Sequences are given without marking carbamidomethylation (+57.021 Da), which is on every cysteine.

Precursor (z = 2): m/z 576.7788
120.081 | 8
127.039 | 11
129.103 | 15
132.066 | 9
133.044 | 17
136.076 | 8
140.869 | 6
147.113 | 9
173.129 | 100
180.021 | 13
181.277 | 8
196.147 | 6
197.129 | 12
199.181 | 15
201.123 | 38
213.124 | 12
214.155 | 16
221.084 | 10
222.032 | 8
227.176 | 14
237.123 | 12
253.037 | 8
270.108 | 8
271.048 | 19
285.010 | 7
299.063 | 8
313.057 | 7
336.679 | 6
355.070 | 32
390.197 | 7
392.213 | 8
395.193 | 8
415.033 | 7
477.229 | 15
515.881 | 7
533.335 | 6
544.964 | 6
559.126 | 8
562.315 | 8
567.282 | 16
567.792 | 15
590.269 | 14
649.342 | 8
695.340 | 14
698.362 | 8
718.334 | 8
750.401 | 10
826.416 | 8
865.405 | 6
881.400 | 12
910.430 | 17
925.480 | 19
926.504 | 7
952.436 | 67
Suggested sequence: TVAGEFASNEK (confidence 99%)
Formula: C49H77N13O19; Cleavages seen: 6 of 10; Protein's organism: Aspergillus oryzae; Observed mass: 1151.543 Da; Order not fixed by the main ion series: T1-V2, G4-E5, F6-A7, N9-E10
Assigned peaks: 120.081 immonium F, 129.103 y1-H2O, 147.113 y1, 173.129 a2, 201.123 b2, 390.197 y3, 477.229 y4, 695.340 y6, 881.400 y8, 952.436 y9

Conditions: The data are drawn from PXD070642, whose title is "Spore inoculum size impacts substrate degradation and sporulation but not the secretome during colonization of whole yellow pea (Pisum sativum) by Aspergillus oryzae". The study covers Lathyrus oleraceus and Aspergillus oryzae RIB40. The sample: material: aqueous extract of colonized pea; time: 7 days; medium: whole yellow pea (solid-state fermentation). Digestion was done with trypsin. Instrument = Orbitrap Exploris 480.